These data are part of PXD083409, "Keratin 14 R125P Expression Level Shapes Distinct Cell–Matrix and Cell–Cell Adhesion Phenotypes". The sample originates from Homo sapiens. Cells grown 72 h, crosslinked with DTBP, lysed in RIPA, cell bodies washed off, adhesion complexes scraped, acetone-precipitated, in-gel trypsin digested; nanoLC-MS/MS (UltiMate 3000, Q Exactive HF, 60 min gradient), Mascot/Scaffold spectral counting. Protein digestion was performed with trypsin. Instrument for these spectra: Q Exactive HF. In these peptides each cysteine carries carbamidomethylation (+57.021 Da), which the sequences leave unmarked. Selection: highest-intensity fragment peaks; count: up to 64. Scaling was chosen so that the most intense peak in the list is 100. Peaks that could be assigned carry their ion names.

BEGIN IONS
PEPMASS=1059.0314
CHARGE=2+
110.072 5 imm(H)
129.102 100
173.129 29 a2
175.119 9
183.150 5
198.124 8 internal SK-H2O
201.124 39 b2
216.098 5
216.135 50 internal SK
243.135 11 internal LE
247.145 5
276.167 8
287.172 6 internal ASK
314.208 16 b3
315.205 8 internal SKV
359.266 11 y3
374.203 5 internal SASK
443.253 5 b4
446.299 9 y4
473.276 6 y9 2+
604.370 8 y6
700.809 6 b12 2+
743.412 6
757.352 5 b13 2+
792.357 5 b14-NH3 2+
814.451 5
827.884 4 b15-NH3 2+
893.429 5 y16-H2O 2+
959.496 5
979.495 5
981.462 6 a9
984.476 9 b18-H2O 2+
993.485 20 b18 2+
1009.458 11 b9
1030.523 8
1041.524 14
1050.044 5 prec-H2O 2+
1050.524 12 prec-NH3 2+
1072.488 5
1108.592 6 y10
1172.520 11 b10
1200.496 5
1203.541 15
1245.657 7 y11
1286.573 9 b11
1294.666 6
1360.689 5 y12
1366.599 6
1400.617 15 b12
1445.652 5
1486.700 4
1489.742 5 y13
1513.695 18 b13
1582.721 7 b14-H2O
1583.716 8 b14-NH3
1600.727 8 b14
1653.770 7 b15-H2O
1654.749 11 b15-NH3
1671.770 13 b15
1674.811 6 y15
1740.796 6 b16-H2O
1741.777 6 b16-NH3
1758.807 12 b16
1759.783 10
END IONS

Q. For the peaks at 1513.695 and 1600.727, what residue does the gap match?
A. Taking the difference yields 87.032, in agreement with serine (S), residue mass 87.032.

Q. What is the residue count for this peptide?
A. A total of 19 residues.

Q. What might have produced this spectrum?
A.
#1 SLLEGQEDHYNNLSASKVL	99%

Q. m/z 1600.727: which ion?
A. It is b14 at m/z 1600.727: the first 14 residues (SLLEGQEDHYNNLS), charge 1+.